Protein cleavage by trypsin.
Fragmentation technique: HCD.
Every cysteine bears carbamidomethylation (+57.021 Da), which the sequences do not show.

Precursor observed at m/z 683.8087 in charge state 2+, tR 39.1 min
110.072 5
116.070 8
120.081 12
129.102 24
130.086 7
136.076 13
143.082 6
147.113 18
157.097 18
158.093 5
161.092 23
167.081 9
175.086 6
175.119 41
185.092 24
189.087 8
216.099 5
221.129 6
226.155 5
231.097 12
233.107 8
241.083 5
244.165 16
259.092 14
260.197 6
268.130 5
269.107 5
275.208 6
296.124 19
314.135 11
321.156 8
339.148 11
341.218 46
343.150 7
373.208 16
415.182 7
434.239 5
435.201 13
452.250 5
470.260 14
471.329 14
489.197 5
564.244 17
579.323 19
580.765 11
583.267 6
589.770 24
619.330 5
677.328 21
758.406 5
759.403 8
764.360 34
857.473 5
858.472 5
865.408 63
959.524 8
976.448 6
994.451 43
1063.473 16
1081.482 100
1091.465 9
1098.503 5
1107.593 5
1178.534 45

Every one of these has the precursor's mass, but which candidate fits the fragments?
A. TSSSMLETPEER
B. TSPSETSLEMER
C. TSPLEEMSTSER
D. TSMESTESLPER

B

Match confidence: 0.99
Marked peaks:
157.097 SP-CO internal
158.093 y1-NH3
161.092 a2
167.081 SP-H2O internal
175.119 y1
185.092 SP internal
189.087 b2
231.097 ET internal
268.130 b3-H2O
296.124 PSE-H2O internal
314.135 PSE internal
415.182 PSET internal
435.201 y3
564.244 y4
580.765 y10-H2O(2+)
589.770 y10(2+)
677.328 y5
764.360 y6
865.408 y7
976.448 y8-H2O
994.451 y8
1081.482 y9
1178.534 y10